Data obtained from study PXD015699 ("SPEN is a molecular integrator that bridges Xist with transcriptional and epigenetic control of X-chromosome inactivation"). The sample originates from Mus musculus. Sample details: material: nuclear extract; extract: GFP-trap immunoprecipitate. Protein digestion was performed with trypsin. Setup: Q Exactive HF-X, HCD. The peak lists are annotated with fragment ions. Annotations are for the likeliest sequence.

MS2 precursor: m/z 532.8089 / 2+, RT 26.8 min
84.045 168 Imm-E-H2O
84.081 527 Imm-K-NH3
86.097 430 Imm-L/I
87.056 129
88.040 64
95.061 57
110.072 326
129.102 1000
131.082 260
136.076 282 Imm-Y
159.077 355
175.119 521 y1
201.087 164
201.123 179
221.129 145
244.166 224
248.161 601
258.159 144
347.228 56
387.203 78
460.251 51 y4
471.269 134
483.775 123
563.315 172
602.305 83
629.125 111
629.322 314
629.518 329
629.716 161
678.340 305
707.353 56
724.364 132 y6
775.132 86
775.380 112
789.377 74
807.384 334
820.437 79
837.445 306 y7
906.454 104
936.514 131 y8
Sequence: KVLYTGVER, near certain, 99%
Modifications: none
Intensity explained: 29%
Bonds covered: 5 of 8
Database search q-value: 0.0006
Species: Mus musculus
Order not shown by the fragments: Y4-T5, G6-E8